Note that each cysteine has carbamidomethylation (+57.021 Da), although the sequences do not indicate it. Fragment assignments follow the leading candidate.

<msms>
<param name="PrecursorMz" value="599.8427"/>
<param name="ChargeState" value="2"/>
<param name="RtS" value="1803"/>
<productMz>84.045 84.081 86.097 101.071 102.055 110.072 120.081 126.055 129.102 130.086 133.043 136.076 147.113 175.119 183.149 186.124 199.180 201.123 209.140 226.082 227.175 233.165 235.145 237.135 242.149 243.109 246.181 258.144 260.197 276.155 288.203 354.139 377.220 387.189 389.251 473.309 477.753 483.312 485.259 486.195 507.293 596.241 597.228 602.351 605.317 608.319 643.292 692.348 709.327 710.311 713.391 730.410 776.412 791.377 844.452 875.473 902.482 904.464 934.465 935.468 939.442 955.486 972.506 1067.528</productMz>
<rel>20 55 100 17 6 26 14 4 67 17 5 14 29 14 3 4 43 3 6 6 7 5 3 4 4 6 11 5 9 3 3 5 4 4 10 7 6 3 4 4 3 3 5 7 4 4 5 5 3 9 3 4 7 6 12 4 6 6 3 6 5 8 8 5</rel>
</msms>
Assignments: 84.045: immonium E-H2O | 84.081: immonium K-NH3 | 86.097: immonium L/I | 101.071: immonium Q | 102.055: immonium E | 129.102: y1-H2O | 130.086: y1-NH3 | 147.113: y1 | 199.180: a2 | 227.175: b2 | 246.181: y2 | 473.309: y4 | 477.753: y8-H2O(2+) | 486.195: NQEN internal | 602.351: y5 | 730.410: y6 | 844.452: y7 | 955.486: y8-NH3 | 972.506: y8
Ranking: {"LIQNQENIVK": "99%"}
Formula: C52H91N15O17; Theoretical neutral mass: 1197.6717 Da; Cleavages seen: 7 of 9; Organism: Ovis aries; Neutral mass: 1197.671 Da

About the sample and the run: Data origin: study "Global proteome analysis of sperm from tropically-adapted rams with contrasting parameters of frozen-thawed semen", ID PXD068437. This one is from Ovis aries. Sample details: strain: hair sheep. The enzyme used for digestion was trypsin. The mass spectrometer used for acquisition was Q Exactive Plus.